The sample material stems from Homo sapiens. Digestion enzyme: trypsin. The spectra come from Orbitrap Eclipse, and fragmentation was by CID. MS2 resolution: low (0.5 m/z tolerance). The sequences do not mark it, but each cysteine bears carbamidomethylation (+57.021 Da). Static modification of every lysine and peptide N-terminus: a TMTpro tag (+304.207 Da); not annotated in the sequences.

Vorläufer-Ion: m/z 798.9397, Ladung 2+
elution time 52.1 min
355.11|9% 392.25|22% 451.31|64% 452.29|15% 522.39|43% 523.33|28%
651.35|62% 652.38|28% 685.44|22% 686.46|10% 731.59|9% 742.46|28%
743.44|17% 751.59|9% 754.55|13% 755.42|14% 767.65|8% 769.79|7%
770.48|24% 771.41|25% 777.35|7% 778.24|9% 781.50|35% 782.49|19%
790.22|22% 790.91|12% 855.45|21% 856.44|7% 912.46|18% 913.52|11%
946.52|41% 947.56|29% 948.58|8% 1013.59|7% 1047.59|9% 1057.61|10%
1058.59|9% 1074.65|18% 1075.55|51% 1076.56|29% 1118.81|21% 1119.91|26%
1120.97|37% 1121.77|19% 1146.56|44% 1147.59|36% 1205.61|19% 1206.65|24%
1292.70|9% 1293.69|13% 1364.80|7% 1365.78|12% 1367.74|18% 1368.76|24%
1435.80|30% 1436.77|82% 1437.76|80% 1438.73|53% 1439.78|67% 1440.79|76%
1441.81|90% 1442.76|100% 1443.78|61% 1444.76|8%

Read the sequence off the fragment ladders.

Neutral precursor mass: 1595.865 Da, from m/z 798.9397 at charge 2+.

y ladder (C-terminus first), start = water + proton (19.018):
y1 451.31: +432.29 = K(+304.21)
y2 522.39: +71.08 = A
y3 685.44: +163.05 = Y
y4 742.46: +57.02 = G
y6 946.52: +204.06 = a gap (could be F + G, or G + M(+15.99), in either order)
y7 1074.65: +128.13 = Q
y8 1205.61: +130.96 = M
Intact peptide (MH+) less the final y ion: 391.26 = S with the terminal +304.21

From a start of one proton (1.007), the b ions read from the N-terminal end:
b1 392.25: +391.24 = S with the terminal +304.21
b2 523.33: +131.08 = M
b3 651.35: +128.02 = Q
b5 855.45: +204.10 = a gap (could be F + G, or G + M(+15.99), in either order)
b6 912.46: +57.01 = G
b7 1075.55: +163.09 = Y
b8 1146.56: +71.01 = A
From the end of the b ladder to the whole peptide (MH+, less water): 432.30 = K(+304.21)

Together the steps give SMQ[204.10]GYAK, with each open stretch written as its mass.

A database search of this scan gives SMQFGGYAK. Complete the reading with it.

The gap of 204.10 is FG, calculated 204.090.
The whole peptide comes to 1595.863 Da, against 1595.865 measured.

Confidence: 0.99
Peak assignments: b1 at 392.25, y1 at 451.31, y1 isotope at 452.29, y2 at 522.39, b2 at 523.33, b3 at 651.35, b3 isotope at 652.38, y3 at 685.44, y3 isotope at 686.46, y4 at 742.46, y4 isotope at 743.44, p-H2O++ at 790.22, b5 at 855.45, b5 isotope at 856.44, b6 at 912.46, b6 isotope at 913.52, y6 at 946.52, y6 isotope at 947.56, y7-NH3 or b7-H2O at 1057.61, y7 at 1074.65, b7 at 1075.55, b7 isotope at 1076.56, b8 at 1146.56, b8 isotope at 1147.59, y8 at 1205.61